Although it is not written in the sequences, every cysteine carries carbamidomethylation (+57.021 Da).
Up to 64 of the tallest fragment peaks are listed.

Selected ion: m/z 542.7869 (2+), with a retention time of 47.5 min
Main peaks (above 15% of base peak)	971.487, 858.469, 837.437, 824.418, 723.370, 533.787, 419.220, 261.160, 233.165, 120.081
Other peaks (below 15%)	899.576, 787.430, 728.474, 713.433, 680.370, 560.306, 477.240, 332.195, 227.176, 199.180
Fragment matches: y4 (332.195) | y6 (560.306) | y7 (723.370) | y9 (971.487) | b2 (261.160) | b7 (824.418) | y9-H2O++ (477.240) | a2 (233.165) | parent-H2O++ (533.787) | imm. F (120.081)
Possible identities:
- IFTYDIAGGK (very strong, 99%)
Modified residues: none
Theoretical neutral mass: 1083.5601 Da
Intensity explained: 64%
From protein: Proteasome subunit beta (prcB, A0A0D8FX72)
Residues: 162-171
Organism: Ferrimicrobium acidiphilum
Residues whose order the peaks leave open: D5-I6, G8-K10

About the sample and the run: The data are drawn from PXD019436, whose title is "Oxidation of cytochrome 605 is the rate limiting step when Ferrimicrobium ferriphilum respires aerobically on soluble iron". The material is from Ferrimicrobium acidiphilum DSM 19497. Experimental condition: strain: DSM 19497; material: cells. Proteins were cut into peptides with trypsin. Precursors were fragmented using HCD; instrument: Orbitrap Fusion.